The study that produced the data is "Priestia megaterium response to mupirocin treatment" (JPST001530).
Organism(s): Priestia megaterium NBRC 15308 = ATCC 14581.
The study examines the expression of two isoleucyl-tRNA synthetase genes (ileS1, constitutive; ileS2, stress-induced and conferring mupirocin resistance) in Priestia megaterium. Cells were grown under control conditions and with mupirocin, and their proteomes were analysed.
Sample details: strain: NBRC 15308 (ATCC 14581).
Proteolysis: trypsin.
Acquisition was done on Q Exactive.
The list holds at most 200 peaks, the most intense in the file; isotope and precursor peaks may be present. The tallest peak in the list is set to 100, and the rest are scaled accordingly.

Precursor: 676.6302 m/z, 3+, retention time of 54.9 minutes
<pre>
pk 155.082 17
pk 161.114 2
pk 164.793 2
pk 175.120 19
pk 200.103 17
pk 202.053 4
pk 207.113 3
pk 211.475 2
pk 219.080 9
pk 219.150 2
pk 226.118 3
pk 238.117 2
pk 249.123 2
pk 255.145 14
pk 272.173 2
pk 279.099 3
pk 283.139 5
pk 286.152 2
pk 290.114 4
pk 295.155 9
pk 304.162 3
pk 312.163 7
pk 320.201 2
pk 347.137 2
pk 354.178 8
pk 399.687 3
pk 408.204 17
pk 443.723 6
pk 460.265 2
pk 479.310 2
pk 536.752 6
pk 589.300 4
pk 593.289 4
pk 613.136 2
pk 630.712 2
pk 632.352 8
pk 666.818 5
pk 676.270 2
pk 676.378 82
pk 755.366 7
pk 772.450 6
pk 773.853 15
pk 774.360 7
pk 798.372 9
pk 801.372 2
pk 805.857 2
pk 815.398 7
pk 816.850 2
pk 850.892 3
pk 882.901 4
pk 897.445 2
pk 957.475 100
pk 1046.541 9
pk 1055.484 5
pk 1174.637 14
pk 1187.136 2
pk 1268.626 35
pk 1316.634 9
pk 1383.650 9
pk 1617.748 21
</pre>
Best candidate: GAAM[+15.9949]AYDM[+15.9949]IDAAPEERER
Match probability: 0.99
Mods: oxidation on M4 and oxidation on M8
Molecular formula: C82H130N24O32S2
Bond coverage: 13 of 17
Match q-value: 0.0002
Protein: Elongation factor Tu (tuf, A0A0B6AH72)
Residues: 43-60
Protein's organism: Priestia megaterium
Measured neutral mass: 2026.869 Da
Peak annotations: 957.475 (y(8)) | 1268.626 (y(11)-CH4SO) | 1617.748 (y(14)-CH4SO) | 175.120 (y(1)) | 200.103 (b(3)) | 408.204 (y(6)^2+) | 798.372 (y(6)-NH3) | 295.155 (y(4)^2+) | 1383.650 (y(12)-CH4SO) | 219.080 (int AM[+15.9949]) | 354.178 (b(5)-CH4SO) | 815.398 (y(6)) | 536.752 (y(9)^2+) | 443.723 (y(7)^2+) | 283.139 (b(4)-CH4SO) | 1055.484 (y(9)-NH3) | 666.818 (y(11)^2+) | 589.300 (y(4)) | 593.289 (y(10)^2+) | 399.687 (y(6)-NH3^2+) | 304.162 (y(2)) | 279.099 (int YD) | 286.152 (y(2)-H2O) | 460.265 (y(3)) | 805.857 (y(13)^2+) | 347.137 (b(4))